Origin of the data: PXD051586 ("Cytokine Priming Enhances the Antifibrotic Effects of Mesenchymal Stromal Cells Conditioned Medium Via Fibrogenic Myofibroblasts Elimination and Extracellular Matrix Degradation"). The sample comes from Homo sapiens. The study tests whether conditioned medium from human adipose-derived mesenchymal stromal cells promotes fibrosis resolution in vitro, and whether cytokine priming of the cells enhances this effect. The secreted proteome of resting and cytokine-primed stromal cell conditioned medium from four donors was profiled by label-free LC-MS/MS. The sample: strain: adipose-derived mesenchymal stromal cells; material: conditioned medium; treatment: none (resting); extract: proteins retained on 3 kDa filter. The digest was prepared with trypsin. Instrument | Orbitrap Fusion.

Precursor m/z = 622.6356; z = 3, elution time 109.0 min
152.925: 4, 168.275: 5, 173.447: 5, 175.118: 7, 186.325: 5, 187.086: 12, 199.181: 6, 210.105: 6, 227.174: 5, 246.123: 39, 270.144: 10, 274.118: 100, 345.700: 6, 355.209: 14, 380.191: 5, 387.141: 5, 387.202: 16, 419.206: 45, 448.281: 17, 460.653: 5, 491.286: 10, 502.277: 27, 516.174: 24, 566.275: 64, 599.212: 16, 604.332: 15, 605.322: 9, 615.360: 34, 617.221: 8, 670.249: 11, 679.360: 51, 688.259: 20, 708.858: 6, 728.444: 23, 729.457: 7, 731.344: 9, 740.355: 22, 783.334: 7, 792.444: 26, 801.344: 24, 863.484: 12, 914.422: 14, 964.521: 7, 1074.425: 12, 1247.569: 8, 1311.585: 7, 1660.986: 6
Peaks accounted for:
  274.12 b2
  566.28 y4
  679.36 y5
  419.21 y3
  246.12 a2
  615.36 y5-64
  502.28 y4-64
  792.44 y6
  516.17 int PAGC(cm)E
  728.44 y6-64
  740.36 y13^2
  387.20 b3
  355.21 y3-64
  863.48 y7
  731.34 y13-18^2
  617.22 int PAGC(cm)ET
  1311.59 y11
  175.12 y1
  964.52 y8
  199.18 int IL-28
  210.11 y3^2
  227.17 int IL
Best match: SWLPAGC(cm)ETAILFPM(ox)R (confidence 99%)
Mods: carboxymethylation on C7 and oxidation on M15; Chemical formula: C84H128N20O24S2; Precursor error: -0.1 ppm; Intensity explained: 69%; Cleavages seen: 10 of 15; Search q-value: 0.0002; Source protein: Pentraxin-related protein PTX3 (PTX3, P26022); Protein positions: 173-188; Protein's organism: Homo sapiens; Observed mass: 1864.885 Da